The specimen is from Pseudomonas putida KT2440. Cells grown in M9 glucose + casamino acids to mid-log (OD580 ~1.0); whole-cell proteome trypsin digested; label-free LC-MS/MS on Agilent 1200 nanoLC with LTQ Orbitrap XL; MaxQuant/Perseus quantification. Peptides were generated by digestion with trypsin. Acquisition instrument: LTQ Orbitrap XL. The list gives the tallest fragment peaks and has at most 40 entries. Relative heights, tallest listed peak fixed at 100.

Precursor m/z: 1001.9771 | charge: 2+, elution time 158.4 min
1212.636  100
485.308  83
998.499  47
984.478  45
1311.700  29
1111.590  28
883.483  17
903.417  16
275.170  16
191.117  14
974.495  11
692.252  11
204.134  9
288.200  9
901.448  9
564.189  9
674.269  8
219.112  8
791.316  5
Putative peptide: AFDDDQVTIDFNHPLAGK
Confidence in the match: 0.99
Elemental formula: C89H131N23O30 | Mass error: -1.8 ppm | Matched intensity: 79% | Source protein: Peptidyl-prolyl cis-trans isomerase (fkpB, Q88Q90) | Residues: 114-131 | Taxon: Pseudomonas putida
Labelled peaks: 191.117 -> a2; 204.134 -> y2; 219.112 -> b2; 275.170 -> y3; 485.308 -> y5; 564.189 -> b5; 692.252 -> b6; 791.316 -> b7; 883.483 -> y8; 998.499 -> y9; 1111.590 -> y10; 1212.636 -> y11; 1311.700 -> y12